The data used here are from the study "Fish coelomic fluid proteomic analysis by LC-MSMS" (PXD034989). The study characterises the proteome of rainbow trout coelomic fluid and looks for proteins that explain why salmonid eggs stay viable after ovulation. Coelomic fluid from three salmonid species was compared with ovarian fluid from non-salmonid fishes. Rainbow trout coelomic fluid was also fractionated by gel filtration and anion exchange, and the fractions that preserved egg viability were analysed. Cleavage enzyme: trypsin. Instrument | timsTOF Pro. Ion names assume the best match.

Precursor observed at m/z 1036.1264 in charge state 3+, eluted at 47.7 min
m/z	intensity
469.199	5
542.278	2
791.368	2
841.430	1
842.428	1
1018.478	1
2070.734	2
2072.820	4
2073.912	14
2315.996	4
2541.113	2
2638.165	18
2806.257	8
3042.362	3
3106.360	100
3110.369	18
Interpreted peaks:
841.430  y7
542.278  y9++ +LE
2315.996  y21
2541.113  y23 +PQ
2638.165  y24 +P
2806.257  y26 +PA
469.199  b6
791.368  b9 +PPQ
3106.360  prec
842.428  y7 M+1
Assignment: GAGDPAPPQPETPEDM[Oxidation]ASSGDLEPTHYPAR
Reliability: low, 60%
Lower-ranked matches: -
Observed mass: 3105.357 Da